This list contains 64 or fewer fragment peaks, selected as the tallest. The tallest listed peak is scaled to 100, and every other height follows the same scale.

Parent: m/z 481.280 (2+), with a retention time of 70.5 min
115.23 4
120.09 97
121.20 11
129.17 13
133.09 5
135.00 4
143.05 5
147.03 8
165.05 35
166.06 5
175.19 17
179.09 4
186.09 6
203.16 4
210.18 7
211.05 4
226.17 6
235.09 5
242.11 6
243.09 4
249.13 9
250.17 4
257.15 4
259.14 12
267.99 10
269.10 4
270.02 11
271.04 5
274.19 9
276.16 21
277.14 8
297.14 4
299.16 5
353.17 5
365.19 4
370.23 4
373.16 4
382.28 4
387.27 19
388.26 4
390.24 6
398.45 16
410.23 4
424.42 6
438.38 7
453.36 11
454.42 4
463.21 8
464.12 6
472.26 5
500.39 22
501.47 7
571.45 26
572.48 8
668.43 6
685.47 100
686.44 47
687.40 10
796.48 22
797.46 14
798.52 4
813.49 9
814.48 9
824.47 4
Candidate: KIMKANEK
Probability: 0.75
Also possible: -
Measured neutral mass: 960.545 Da
Fragment matches: 129.17 = y1-H2O, 147.03 = y1, 242.11 = b2, 259.14 = y2-NH3, 276.16 = y2, 390.24 = y3, 668.43 = b6-H2O

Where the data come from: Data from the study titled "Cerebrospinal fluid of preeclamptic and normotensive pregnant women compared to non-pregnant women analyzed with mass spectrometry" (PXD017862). The sample was obtained from Homo sapiens. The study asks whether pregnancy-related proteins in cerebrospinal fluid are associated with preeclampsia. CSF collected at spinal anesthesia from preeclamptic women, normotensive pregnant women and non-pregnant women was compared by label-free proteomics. Conditions of this sample: material: cerebrospinal fluid; clinical group: preeclampsia. Protein cleavage by trypsin. Which instrument? Orbitrap Fusion Lumos. Low-resolution MS/MS; allow 0.5 m/z on fragment masses.